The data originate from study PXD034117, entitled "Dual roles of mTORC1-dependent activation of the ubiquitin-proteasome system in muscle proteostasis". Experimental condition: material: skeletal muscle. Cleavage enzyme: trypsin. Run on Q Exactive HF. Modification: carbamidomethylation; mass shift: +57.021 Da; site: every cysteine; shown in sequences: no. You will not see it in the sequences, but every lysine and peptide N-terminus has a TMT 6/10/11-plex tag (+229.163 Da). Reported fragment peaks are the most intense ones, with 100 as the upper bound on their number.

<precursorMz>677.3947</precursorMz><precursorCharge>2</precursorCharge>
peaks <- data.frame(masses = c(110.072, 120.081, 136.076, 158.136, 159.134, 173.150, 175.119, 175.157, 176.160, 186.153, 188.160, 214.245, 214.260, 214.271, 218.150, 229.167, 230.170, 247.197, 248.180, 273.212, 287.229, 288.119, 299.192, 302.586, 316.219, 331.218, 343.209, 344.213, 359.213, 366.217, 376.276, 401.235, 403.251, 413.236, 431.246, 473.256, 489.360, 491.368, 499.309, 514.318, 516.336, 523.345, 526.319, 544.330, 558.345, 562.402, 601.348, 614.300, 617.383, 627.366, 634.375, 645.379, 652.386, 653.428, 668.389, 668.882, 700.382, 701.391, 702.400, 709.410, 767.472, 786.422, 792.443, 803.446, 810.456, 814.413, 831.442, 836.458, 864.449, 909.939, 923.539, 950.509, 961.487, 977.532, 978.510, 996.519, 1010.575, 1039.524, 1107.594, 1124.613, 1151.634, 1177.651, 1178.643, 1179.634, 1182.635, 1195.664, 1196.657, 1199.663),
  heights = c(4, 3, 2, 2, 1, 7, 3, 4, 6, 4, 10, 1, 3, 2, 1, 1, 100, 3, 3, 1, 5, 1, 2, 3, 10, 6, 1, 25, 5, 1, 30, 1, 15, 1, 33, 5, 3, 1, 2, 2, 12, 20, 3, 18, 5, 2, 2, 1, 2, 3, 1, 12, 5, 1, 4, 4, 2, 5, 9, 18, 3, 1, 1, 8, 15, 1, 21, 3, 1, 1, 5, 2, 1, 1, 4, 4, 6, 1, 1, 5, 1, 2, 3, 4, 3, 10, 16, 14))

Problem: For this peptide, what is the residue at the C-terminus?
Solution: The residue is lysine (K).

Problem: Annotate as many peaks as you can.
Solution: 376.276 -> y_1+, 523.345 -> y_2+, 652.386 -> y_3+, 709.410 -> y_4+, 810.456 -> y_5+, 923.539 -> y_6+, 1010.575 -> y_7+, 344.213 -> b_1+, 431.246 -> b_2+, 544.330 -> b_3+, 645.379 -> b_4+, 702.400 -> b_5+, 831.442 -> b_6+, 978.510 -> b_7+, 634.375 -> y_3-H2O+, 792.443 -> y_5-H2O+, 413.236 -> b_2-H2O+, 526.319 -> b_3-H2O+, 627.366 -> b_4-H2O+, 814.413 -> b_6-NH3+, 961.487 -> b_7-NH3+, 316.219 -> a_1+, 403.251 -> a_2+, 516.336 -> a_3+, 617.383 -> a_4+, 803.446 -> a_6+, 950.509 -> a_7+, 668.389 -> precursor-H2O++, 668.882 -> precursor-NH3++, 288.119 -> internal-TGE, 120.081 -> F immonium, 230.170 -> intact tag

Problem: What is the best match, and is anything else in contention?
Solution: NSLTGEFK (confidence 99%)

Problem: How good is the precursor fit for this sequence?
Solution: theoretical_mz=677.3926; error=+3.2 ppm.

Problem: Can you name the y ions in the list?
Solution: y1, y2, y3, y4, y5, y6 and y7.

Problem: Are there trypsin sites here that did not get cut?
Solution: Count: 0.

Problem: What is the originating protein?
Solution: Creatine kinase M-type (Ckm, P07310), residues 163 to 170.